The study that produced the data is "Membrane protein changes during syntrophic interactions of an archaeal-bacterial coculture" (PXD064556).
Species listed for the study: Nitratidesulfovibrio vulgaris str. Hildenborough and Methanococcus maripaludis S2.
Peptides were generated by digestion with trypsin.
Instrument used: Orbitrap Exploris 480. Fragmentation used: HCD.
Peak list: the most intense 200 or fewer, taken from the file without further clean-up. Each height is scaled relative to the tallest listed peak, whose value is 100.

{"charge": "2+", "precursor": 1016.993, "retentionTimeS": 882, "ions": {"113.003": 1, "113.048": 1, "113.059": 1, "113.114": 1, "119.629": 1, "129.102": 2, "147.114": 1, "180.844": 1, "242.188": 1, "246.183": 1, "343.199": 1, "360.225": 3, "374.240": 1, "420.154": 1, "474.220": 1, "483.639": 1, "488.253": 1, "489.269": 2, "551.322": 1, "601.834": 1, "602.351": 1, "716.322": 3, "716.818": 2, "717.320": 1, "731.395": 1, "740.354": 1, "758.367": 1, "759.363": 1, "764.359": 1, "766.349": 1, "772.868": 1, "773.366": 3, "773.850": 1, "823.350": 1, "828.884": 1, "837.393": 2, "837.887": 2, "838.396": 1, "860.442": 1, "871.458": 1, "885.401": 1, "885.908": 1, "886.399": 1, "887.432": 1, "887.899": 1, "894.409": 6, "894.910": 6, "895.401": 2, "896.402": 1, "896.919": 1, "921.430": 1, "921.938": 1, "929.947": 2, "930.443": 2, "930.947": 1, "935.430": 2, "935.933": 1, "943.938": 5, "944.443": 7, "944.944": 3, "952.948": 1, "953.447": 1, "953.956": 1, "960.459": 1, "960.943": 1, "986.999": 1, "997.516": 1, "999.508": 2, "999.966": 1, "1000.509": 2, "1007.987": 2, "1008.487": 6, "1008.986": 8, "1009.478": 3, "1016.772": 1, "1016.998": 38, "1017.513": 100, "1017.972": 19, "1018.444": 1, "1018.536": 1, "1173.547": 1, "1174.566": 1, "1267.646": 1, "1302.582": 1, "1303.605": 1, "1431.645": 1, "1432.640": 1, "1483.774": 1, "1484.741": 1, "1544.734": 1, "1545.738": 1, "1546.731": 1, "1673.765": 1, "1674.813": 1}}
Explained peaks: 129.10: y1-H2O; 147.11: y1; 242.19: b2; 246.18: y2; 343.20: y3-NH3; 360.23: y3; 488.25: b4; 489.27: y4; 602.35: y5; 716.32: b11++; 716.82: b11++ M+1; 717.32: b11++ M+2; 731.40: y6; 764.36: b12-NH3++; 766.35: b6; 772.87: b12++; 773.37: y12++; 828.88: b13-NH3++; 837.39: b13++; 837.89: b13++ M+1; 860.44: y7; 885.40: b14-H2O++; 885.91: b14-H2O++ M+1; 887.90: y14-NH3++; 894.41: b14++; 894.91: b14++ M+1; 935.43: b15-NH3++; 935.93: b15-NH3++ M+1; 943.94: b15++; 944.44: b15++ M+1; 944.94: b15++ M+2; 960.46: y15++; 997.52: y8; 1007.99: p-H2O++; 1008.49: p-NH3++; 1008.99: p-NH3++ M+1; 1017.00: p++; 1173.55: b9; 1267.65: y10; 1302.58: b10; 1431.65: b11; 1432.64: b11 M+1; 1544.73: b12; 1545.74: y12; 1546.73: y12 M+1; 1673.77: b13
Top candidate: IKMDYDRNHEEIENVK
Reliability: 99%
Runners-up: n/a
PTMs: none
Calculated monoisotopic mass: 2031.9684 Da
Cleavages seen: 12 of 15
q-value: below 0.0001
Organism: Methanococcus maripaludis
Order not fixed by the main ion series: M3-D4, Y5-D6, R7-N8